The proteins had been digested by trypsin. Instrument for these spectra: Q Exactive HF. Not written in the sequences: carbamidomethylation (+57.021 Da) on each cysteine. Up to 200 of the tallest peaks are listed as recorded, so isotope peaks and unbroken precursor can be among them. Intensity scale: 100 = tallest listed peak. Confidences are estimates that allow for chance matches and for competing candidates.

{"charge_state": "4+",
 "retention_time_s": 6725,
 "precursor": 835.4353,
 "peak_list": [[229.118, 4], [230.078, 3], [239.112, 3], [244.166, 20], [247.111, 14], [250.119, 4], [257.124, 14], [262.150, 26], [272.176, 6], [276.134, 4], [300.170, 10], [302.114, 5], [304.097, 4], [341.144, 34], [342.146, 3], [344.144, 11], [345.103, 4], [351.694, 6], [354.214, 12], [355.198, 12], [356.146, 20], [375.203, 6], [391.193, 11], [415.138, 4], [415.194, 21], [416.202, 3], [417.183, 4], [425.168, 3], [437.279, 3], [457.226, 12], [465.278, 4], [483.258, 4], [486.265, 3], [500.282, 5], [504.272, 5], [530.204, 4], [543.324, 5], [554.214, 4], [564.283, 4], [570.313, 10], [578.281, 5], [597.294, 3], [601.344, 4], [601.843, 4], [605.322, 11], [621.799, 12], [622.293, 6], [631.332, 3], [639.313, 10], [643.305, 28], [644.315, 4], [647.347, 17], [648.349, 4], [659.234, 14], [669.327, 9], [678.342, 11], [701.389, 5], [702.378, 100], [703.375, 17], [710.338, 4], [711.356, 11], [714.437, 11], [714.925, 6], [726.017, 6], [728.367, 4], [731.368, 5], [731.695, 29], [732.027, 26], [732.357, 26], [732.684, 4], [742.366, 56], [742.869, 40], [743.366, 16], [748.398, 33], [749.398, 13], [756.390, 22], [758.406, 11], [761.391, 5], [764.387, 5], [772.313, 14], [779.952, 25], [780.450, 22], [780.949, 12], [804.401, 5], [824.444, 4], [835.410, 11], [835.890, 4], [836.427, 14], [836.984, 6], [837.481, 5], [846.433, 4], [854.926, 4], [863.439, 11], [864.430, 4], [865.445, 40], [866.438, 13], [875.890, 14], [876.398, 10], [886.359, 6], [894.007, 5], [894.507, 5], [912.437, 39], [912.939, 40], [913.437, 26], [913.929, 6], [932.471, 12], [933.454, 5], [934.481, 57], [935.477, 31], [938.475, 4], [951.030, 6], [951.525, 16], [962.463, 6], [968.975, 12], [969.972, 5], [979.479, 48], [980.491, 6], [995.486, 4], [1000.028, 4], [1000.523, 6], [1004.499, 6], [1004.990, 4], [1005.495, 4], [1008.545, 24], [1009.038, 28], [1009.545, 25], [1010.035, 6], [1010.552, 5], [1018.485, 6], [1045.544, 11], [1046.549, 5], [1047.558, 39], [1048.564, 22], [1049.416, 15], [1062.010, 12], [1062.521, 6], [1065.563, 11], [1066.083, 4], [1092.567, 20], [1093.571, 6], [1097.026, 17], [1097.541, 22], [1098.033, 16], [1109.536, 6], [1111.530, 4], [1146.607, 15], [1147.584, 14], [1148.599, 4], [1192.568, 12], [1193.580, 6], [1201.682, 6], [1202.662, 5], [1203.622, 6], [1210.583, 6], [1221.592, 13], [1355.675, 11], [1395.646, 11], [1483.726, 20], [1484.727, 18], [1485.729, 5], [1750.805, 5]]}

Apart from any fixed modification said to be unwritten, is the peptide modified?
None to report.

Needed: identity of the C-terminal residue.
Lysine, i.e. K.

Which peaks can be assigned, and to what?
* 244.166 = y2
* 257.124 = internal-ANA
* 341.144 = internal-PQD
* 342.146 = internal-PQD+i
* 354.214 = y3-H2O
* 355.198 = y3-NH3
* 483.258 = y4-NH3
* 500.282 = y4
* 578.281 = b10²⁺
* 621.799 = b11²⁺
* 639.313 = internal-PQDIAN
* 647.347 = y5
* 648.349 = y5+i
* 669.327 = b12-H2O²⁺
* 678.342 = b12²⁺
* 731.368 = y6-NH3
* 731.695 = b20³⁺
* 732.027 = b20³⁺+i
* 732.357 = b20³⁺+2i
* 742.366 = b13²⁺
* 742.869 = b13²⁺+i
* 743.366 = b13²⁺+2i
* 748.398 = y6
* 749.398 = y6+i
* 758.406 = y13²⁺
* 761.391 = b6
* 854.926 = b15²⁺
* 864.430 = b23³⁺
* 912.437 = b16²⁺
* 912.939 = b16²⁺+i
* 913.437 = b16²⁺+2i
* 934.481 = y7
* 935.477 = y7+i
* 968.975 = b17²⁺
* 995.486 = b18-H2O²⁺
* 1004.499 = b18²⁺
* 1018.485 = b9
* 1047.558 = y8
* 1048.564 = y8+i
* 1092.567 = y19²⁺
* 1097.026 = b20²⁺
* 1146.607 = y9
* 1355.675 = b12
* 1483.726 = b13
* 1484.727 = b13+i
* 1485.729 = b13+2i

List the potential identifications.
RAEQLYEGAHSIQPQDIANAVLWTFQQPK
Assignment confidence: probable
Other possibilities: none found

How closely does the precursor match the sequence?
The m/z should be 835.4284 in theory, so the error is +8.3 ppm.